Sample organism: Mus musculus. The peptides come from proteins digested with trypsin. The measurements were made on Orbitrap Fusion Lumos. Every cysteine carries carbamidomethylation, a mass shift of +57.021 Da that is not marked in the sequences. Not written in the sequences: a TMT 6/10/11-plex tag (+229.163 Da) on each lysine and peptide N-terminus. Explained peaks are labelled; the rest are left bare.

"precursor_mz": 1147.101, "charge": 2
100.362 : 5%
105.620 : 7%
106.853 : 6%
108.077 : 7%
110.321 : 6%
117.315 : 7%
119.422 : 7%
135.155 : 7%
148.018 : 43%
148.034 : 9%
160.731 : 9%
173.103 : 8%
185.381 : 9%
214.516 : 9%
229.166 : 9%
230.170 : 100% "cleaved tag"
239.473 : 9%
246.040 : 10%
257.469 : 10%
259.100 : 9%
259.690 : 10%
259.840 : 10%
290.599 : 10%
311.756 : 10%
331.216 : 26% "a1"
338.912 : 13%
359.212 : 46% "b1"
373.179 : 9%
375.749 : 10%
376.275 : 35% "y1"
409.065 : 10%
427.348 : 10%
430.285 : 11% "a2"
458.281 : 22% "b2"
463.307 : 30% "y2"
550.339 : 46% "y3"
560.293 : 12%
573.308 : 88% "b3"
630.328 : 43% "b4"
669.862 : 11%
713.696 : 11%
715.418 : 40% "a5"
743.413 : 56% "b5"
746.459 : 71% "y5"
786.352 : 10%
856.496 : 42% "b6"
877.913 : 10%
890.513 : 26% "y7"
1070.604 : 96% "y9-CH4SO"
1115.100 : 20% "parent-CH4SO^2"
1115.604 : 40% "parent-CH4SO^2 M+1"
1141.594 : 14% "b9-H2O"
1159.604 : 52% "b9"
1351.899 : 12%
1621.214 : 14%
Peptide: EVDGLLTSDPM[+15.9949]GSPVSSK
Est. probability: 0.99
Runners-up: none found
Mods: oxidation on M11
Elemental formula: C92[13C]8H167N21[15N]2O35S
Intensity explained: 72%
Cleavages seen: 12 of 17
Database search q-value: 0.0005
Taxon: Mus musculus
Neutral mass: 2292.187 Da